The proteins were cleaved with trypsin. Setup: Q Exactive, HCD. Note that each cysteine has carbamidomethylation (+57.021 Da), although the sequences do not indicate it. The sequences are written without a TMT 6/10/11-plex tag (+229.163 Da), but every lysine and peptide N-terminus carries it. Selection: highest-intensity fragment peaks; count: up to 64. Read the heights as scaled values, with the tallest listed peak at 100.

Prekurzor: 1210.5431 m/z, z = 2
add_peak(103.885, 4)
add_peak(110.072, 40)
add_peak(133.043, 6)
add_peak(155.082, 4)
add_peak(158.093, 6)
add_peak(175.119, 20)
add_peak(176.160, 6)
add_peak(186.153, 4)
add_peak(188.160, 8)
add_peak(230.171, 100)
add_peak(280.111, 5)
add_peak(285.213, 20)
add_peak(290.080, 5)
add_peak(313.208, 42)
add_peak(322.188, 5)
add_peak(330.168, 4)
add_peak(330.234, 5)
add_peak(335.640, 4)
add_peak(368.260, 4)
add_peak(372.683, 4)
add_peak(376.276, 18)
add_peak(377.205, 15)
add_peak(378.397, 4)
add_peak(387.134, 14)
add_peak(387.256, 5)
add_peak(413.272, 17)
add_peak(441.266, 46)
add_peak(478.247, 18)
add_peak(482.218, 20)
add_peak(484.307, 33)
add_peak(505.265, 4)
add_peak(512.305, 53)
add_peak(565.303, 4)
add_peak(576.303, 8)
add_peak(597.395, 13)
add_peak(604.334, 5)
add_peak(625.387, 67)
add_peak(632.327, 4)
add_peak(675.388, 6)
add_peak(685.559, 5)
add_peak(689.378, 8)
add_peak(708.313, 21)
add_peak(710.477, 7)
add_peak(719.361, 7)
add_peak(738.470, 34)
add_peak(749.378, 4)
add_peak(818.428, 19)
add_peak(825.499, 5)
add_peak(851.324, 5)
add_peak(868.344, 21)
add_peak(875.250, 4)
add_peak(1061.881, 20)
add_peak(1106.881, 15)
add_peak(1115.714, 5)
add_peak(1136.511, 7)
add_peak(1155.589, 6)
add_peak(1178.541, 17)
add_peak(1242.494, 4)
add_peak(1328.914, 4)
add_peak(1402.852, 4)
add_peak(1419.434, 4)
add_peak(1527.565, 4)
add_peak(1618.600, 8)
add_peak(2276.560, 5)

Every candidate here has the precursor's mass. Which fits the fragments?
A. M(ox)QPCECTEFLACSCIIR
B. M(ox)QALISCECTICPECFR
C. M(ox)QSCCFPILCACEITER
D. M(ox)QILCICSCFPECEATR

The answer is B. Matched ions (b and y): 3 for A, 10 for B, 3 for C and 3 for D.

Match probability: 0.99
Peak assignments:
* 133.043 = immonium C(cam)
* 158.093 = y1-NH3
* 175.119 = y1
* 230.171 = tag ion
* 322.188 = y2
* 377.205 = b1
* 441.266 = b2-CH4SO
* 482.218 = y3
* 505.265 = b2
* 512.305 = b3-CH4SO
* 576.303 = b3
* 625.387 = b4-CH4SO
* 689.378 = b4
* 708.313 = y5
* 738.470 = b5-CH4SO
* 825.499 = b6-CH4SO
* 851.324 = y6-NH3
* 868.344 = y6
* 1178.541 = precursor-CH4SO^2
* 1618.600 = y12